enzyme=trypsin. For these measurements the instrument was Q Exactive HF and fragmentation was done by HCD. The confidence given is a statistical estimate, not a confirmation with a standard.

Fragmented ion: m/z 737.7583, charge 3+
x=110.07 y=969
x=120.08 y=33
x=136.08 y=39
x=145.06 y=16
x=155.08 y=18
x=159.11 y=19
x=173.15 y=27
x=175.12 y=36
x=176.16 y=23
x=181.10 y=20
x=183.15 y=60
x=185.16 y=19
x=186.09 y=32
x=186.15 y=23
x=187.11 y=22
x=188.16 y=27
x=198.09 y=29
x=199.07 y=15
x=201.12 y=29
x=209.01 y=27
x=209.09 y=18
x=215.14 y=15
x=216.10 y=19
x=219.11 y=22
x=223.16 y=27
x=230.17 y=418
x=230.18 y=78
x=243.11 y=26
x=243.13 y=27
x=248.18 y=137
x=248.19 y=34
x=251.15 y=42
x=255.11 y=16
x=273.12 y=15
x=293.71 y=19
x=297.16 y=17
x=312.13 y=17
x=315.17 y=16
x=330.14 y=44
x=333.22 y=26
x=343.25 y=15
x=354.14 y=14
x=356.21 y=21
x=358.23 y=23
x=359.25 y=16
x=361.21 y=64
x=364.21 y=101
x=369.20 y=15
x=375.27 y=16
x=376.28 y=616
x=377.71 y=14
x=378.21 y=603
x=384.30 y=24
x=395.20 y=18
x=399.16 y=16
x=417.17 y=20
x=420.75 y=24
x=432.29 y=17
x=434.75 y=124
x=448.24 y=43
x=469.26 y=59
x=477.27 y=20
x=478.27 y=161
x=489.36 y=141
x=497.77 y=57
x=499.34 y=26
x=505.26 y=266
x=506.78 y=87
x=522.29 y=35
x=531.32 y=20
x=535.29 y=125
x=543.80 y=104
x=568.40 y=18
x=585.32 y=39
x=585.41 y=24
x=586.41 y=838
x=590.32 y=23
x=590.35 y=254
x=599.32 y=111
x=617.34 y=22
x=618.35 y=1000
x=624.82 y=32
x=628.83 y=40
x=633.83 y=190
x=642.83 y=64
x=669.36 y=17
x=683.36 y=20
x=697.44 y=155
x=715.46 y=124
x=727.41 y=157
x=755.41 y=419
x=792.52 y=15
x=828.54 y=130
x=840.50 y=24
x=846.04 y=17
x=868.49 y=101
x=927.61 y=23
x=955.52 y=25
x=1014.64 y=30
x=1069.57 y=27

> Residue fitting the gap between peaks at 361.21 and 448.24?
The observed gap, 87.03, agrees with the residue mass of serine (S), 87.03.

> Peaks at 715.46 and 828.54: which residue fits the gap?
Here the gap is 113.08, a match for leucine or isoleucine (L/I) with its residue mass of 113.08.

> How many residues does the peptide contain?
It contains 17 residues.

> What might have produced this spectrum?
[+229.1629]-MSGLHISGGQSVLEPIK[+229.1629]
ID confidence: 99%

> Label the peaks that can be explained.
immonium H = 110.07, SG internal = 145.06, SV-CO internal = 159.11, GQ internal = 186.09, SV internal = 187.11, QS-H2O internal = 198.09, IS internal = 201.12, LE-CO internal = 215.14, QS internal = 216.10, LH-CO internal = 223.16, tag ion = 230.17, GGQ internal = 243.11, LE internal = 243.13, LH internal = 251.15, GQS-H2O internal = 255.11, GQS internal = 273.12, y3++ = 293.71, QSV-H2O internal = 297.16, QSV internal = 315.17, SGGQ internal = 330.14, a1+ = 333.22, y4++ = 358.23, y1-NH3+ = 359.25, b1+ = 361.21, b5-H2O++ = 369.20, y1+ = 376.28, b5++ = 378.21, SGLH internal = 395.20, b6++ = 434.75, b2+ = 448.24, b7-H2O++ = 469.26, a3+ = 477.27, b7++ = 478.27, y2+ = 489.36, b8-H2O++ = 497.77, b3+ = 505.26, b8++ = 506.78, b9++ = 535.29, y3-H2O+ = 568.40, y3+ = 586.41, b10-H2O++ = 590.32, a4+ = 590.35, b10++ = 599.32, b4+ = 618.35, b11-H2O++ = 633.83, b11++ = 642.83, b12-H2O++ = 683.36, y4-H2O+ = 697.44, y4+ = 715.46, a5+ = 727.41, b5+ = 755.41, y5+ = 828.54, a6+ = 840.50, b6+ = 868.49, y6+ = 927.61, b7+ = 955.52, y7+ = 1014.64, b9+ = 1069.57

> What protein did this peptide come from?
Zinc finger protein 638 (ZNF638, Q14966), residues 293 to 309.

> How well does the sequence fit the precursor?
The m/z calculates to 737.7572, so the error is +1.4 ppm.

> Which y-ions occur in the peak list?
y1, y2, y3, y4, y5, y6 and y7.

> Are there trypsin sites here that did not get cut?
None.